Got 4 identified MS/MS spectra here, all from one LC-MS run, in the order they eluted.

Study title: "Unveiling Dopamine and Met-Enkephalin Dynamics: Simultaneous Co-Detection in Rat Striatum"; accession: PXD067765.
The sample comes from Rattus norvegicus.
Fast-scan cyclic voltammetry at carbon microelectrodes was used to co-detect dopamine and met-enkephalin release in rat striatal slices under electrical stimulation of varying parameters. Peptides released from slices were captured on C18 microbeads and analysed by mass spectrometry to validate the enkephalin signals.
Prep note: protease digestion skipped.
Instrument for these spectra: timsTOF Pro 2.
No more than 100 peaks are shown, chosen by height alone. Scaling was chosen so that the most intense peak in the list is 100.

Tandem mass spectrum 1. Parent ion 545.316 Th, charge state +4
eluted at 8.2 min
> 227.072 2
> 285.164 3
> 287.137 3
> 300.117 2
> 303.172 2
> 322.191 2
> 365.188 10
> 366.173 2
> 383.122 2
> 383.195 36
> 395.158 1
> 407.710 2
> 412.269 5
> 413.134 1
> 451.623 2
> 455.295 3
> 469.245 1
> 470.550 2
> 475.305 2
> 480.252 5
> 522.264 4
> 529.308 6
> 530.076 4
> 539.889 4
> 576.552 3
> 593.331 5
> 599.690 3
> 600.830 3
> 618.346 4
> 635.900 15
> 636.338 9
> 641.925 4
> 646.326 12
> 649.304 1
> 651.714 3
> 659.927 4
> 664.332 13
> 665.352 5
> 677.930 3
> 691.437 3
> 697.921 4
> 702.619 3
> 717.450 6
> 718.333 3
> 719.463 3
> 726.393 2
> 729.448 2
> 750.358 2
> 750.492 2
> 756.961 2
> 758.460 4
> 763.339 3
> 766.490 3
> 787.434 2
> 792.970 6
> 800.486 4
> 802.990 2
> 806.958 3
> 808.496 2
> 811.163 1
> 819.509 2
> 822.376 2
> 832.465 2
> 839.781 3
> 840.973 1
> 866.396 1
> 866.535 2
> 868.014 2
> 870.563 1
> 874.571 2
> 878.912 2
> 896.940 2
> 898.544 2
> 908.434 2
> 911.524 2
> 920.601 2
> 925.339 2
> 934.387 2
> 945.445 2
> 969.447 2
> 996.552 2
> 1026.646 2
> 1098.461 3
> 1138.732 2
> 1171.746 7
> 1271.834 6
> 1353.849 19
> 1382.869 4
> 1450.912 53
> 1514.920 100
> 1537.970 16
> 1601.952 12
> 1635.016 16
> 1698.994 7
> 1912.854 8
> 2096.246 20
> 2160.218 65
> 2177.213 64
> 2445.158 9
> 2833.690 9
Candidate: REPPPSPM[+15.9949]VKKQRRKKLS
Probability correct: 0.90
Modifications: oxidation on M8 | Monoisotopic mass: 2177.2579 Da | Taxon: Rattus norvegicus | Order taken from the database: R1-P3, P7-M8, K10-R14, K15-S18
Assigned peaks: 365.188 is b3-H2O | 366.173 is b3-NH3 | 383.195 is b3 | 475.305 is y4 | 480.252 is b4 | 529.308 is precursor-CH4SO++++ | 635.900 is y10++ | 636.338 is a6 | 646.326 is b6-H2O | 664.332 is b6 | 792.970 is y13-NH3++ | 840.973 is y14-H2O++ | 866.535 is y15-CH4SO++ | 898.544 is y15++ | 908.434 is b8 | 1026.646 is y8-NH3 | 1171.746 is y9 | 1353.849 is y11-CH4SO | 1450.912 is y12-CH4SO | 1514.920 is y12 | 1601.952 is y13 | 1635.016 is y14-CH4SO | 1698.994 is y14

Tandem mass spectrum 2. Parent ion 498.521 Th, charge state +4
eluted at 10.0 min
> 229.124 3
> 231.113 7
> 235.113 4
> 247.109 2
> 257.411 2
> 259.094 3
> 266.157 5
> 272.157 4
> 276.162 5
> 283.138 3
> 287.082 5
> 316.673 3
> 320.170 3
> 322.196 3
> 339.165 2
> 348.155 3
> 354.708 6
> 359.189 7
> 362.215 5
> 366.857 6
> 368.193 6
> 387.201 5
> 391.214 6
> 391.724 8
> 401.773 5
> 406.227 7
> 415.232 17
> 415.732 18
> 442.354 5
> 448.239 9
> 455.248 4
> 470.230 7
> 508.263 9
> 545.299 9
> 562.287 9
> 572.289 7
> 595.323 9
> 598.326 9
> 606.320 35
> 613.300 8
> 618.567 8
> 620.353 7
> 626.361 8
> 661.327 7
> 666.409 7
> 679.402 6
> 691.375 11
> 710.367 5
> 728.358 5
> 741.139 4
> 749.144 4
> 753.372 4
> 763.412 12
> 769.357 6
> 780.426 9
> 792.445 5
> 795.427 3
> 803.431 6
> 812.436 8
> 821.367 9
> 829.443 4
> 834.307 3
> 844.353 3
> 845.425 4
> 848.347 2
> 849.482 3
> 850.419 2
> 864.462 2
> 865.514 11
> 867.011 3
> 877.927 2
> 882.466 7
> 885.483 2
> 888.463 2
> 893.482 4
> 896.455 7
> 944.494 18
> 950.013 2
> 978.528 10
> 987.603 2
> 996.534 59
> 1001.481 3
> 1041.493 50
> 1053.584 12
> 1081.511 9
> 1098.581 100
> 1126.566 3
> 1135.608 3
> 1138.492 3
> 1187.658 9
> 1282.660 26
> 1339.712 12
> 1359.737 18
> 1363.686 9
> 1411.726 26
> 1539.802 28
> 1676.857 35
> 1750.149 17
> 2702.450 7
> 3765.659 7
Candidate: SVKHKEAIGPDGEVVNRR
Probability correct: 0.99
Modifications: none | Monoisotopic mass: 1990.0708 Da | Taxon: Rattus norvegicus | Order taken from the database: S1-K3, G12-E13, V14-R18
Assigned peaks: 322.196 is y5++ | 366.857 is y10+++ | 406.227 is y7-H2O++ | 415.232 is y7++ | 415.732 is y7++ isotope | 606.320 is y11++ | 626.361 is y5-NH3 | 691.375 is b6-H2O | 763.412 is b7-NH3 | 780.426 is b7 | 812.436 is y7-NH3 | 829.443 is y7 | 865.514 is a8 | 893.482 is b8 | 944.494 is y8 | 1041.493 is y9 | 1081.511 is y10-NH3 | 1098.581 is y10 | 1282.660 is y12 | 1411.726 is y13 | 1539.802 is y14 | 1676.857 is y15

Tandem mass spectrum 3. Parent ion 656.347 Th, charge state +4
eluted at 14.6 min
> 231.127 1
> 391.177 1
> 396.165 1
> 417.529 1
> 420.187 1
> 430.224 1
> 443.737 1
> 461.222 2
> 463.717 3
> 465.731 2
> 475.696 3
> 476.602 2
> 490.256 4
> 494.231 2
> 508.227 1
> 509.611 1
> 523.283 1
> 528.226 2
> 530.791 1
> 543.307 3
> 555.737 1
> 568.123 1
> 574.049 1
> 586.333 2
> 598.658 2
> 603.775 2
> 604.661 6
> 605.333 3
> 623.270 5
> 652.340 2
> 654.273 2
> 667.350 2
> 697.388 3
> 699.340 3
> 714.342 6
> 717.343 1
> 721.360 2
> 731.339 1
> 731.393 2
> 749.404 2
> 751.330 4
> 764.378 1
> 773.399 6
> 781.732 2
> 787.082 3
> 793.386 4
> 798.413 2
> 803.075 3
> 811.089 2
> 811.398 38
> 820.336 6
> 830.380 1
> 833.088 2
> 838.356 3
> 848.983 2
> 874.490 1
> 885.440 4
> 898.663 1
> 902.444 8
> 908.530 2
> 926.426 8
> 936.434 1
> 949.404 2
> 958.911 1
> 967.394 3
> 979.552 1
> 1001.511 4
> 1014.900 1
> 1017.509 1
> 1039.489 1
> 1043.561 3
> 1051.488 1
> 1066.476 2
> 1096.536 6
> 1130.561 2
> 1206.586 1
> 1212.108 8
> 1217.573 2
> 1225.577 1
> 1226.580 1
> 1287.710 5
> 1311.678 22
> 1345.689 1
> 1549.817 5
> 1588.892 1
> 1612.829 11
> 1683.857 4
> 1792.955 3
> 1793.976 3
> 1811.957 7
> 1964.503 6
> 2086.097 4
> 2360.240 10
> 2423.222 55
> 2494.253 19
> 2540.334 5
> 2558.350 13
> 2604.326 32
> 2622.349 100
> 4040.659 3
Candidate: KAPSGRM[+15.9949]SVLKNLQGLDPSHRISD
Probability correct: 0.90
Modifications: oxidation on M7 | Monoisotopic mass: 2621.3708 Da | Taxon: Rattus norvegicus | Order taken from the database: P3-V9, N12-Q14, S19-H20, R21-D24
Assigned peaks: 391.177 is int(RM[+15.9949]S) | 463.717 is y8++ | 465.731 is b9++ | 490.256 is y4 | 509.611 is b14+++ | 586.333 is b11++ | 604.661 is b17+++ | 714.342 is y6 | 717.343 is y13-H2O++ | 793.386 is y7-H2O | 811.398 is y7 | 848.983 is b16++ | 926.426 is y8 | 979.552 is b10-CH4SO | 1039.489 is y9 | 1043.561 is b10 | 1096.536 is y10 | 1206.586 is y11-H2O | 1212.108 is y22++ | 1311.678 is precursor++ | 1811.957 is b17 | 2423.222 is y22 | 2494.253 is y23 | 2622.349 is precursor

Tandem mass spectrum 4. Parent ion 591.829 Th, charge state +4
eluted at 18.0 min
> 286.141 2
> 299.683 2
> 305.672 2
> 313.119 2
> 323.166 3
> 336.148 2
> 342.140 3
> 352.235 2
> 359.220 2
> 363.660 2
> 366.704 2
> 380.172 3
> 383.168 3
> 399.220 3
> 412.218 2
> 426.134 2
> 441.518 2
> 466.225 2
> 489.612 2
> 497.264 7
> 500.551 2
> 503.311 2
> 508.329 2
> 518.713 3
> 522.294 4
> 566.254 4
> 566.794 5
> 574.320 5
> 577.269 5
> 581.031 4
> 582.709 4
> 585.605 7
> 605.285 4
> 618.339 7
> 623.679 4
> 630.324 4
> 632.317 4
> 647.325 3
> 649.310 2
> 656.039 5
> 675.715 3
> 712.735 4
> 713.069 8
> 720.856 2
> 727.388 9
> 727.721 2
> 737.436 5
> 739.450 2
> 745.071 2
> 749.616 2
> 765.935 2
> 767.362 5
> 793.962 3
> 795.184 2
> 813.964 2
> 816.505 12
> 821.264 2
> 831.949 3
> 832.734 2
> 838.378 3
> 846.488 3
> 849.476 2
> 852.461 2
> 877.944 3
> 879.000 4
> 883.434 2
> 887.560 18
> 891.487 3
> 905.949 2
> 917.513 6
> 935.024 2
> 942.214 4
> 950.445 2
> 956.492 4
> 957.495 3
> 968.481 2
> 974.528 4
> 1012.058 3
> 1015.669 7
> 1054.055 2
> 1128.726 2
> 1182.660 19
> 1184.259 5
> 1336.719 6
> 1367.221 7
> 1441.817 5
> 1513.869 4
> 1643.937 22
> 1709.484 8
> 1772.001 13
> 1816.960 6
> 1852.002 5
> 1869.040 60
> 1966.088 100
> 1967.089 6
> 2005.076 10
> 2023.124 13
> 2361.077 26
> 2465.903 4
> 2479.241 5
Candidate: LDLGPPQGNSEQIKAKLSRLSL
Probability correct: 0.99
Modifications: none | Monoisotopic mass: 2363.3173 Da | Taxon: Rattus norvegicus | Order taken from the database: L1-D2, N9-Q12, K16-S21
Assigned peaks: 286.141 is int(DLG) | 323.166 is int(PPQ) | 399.220 is b4 | 508.329 is y9++ | 623.679 is y17+++ | 656.039 is y18+++ | 712.735 is y20+++ | 713.069 is y20+++ isotope | 745.071 is b21+++ | 793.962 is y14++ | 813.964 is y15-NH3++ | 816.505 is y7 | 887.560 is y8 | 935.024 is y17++ | 974.528 is y18-H2O++ | 1012.058 is y19++ | 1015.669 is y9 | 1128.726 is y10 | 1182.660 is precursor++ | 1643.937 is y15 | 1772.001 is y16 | 1852.002 is y17-NH3 | 1869.040 is y17 | 1966.088 is y18 | 1967.089 is y18 isotope | 2005.076 is y19-H2O | 2023.124 is y19